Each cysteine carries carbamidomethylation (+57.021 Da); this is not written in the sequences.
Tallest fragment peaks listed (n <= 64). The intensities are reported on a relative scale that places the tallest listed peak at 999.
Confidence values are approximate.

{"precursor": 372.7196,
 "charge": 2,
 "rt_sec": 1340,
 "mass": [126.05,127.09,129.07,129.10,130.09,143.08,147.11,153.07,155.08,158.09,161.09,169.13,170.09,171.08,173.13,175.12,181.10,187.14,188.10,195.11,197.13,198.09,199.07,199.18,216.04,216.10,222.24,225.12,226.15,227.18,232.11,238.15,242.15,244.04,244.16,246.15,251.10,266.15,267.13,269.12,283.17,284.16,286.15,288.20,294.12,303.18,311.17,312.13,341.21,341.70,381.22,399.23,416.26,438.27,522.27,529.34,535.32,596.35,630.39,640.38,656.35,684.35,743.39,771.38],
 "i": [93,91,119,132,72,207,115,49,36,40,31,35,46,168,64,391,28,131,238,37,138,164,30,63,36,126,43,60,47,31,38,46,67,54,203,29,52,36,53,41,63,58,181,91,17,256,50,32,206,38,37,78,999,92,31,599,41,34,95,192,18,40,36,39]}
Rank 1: GASLLQR (firm)
Modified residues: none; Chemical formula: C31H57N11O10; Calculated mass: 743.4290 Da; Precursor mass error: -5.8 ppm; Explained intensity: 50%; Bonds covered: 5 of 6; Protein: Protein KHNYN (Khnyn, Q80U38); Residues: 336-342; Protein's organism: Mus musculus
Explained peaks: 129.07 = b2 | 158.09 = y1-NH3 | 175.12 = y1 | 188.10 = a3 | 198.09 = b3-H2O | 199.18 = int LL-CO | 216.10 = b3 | 227.18 = int LL | 242.15 = int LQ | 286.15 = y2-NH3 | 303.18 = y2 | 311.17 = b4-H2O | 399.23 = y3-NH3 | 416.26 = y3 | 529.34 = y4

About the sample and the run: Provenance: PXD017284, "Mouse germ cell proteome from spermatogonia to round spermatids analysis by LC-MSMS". This one is from Mus musculus. Peptides were generated by digestion with trypsin. Fragmentation was carried out by HCD, with Q Exactive HF as the instrument.